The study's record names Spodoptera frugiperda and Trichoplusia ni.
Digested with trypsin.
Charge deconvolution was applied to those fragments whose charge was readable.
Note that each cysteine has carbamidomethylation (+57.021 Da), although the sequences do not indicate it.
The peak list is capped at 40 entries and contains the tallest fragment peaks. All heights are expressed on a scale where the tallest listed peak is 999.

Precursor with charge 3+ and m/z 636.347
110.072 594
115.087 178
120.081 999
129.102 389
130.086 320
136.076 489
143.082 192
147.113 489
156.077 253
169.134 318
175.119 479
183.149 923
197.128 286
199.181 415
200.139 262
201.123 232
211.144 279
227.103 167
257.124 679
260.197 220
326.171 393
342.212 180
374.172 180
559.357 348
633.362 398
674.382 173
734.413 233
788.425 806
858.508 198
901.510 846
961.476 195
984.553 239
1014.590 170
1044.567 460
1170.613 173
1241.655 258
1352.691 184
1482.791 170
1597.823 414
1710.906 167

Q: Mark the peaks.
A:
  120.081 imm F
  257.124 internal QAG
  110.072 imm H
  147.113 y1
  1597.823 y14
  633.362 y5
  326.171 internal PID
  129.102 y1-H2O
  130.086 y1-NH3
  169.134 a2
  197.128 b2
  1241.655 y11
  984.553 y8
  734.413 y6
  260.197 y2
  1352.691 y12-NH3
  374.172 internal PEF
  1170.613 y10
  1482.791 y13
  1710.906 y15

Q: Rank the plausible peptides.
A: VPIDLQAGEHLTPEFLK
Confidence in the match: 99%

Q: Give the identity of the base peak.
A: That's imm F at m/z 120.081, in other words the immonium ion of phenylalanine.

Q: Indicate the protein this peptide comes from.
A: Uncharacterized protein LOC118261723 (LOC118261723, A0A9R0E347, Spodoptera frugiperda), residues 248 to 264; the same sequence is also encoded elsewhere (other genes: 1).

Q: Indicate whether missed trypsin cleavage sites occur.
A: None.

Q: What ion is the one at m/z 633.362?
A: The signal at m/z 633.362 is annotated y5: the last 5 residues (PEFLK), charge 1+.